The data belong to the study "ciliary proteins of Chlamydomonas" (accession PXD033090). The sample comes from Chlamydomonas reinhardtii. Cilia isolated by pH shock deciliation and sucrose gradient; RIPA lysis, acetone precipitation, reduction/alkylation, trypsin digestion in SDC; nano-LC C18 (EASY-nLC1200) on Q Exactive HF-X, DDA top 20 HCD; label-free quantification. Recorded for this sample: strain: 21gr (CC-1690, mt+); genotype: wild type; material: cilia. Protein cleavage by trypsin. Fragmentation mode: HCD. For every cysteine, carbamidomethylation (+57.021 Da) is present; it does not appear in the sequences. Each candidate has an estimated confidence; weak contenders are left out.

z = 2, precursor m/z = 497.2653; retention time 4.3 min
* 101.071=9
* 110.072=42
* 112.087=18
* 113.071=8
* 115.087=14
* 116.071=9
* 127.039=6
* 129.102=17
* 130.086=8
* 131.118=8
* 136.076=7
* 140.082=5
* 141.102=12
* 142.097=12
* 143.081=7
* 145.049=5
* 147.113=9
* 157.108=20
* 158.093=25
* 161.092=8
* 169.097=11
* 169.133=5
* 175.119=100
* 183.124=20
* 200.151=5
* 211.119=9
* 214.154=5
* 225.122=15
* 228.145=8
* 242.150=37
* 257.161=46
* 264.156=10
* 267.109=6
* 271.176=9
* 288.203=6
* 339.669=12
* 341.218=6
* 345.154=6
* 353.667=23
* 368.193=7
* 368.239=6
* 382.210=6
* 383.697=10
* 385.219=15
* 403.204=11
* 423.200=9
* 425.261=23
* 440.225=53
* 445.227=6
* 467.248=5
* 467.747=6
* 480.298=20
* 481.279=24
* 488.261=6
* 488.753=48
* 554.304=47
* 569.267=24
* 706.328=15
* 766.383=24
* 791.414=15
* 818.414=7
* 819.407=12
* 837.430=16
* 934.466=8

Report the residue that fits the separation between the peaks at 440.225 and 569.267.
Gap 129.042: glutamate (E), residue mass 129.043.

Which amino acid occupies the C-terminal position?
Arginine, R.

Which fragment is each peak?
y1 175.12
y2 288.20
y3 425.26
y4 554.30
y6 766.38
y6(2+) 383.70
b2 228.15
b4 440.23
b5 569.27
b6 706.33
b6(2+) 353.67
b7 819.41
y1-H2O 157.11
y1-NH3 158.09
y2-NH3 271.18
b2-NH3 211.12
b4-NH3 423.20
b6-NH3(2+) 345.15
a2 200.15
a7 791.41
precursor-H2O(2+) 488.26
precursor-NH3(2+) 488.75
int(AP-CO) 141.10
int(AP) 169.10
int(EH) 267.11
imm. H 110.07
imm. R-NH3 112.09

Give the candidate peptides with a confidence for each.
RAPDEHLR, 99%

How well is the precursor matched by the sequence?
The theoretical value, m/z 497.2649, yields a relative error of +0.9 ppm.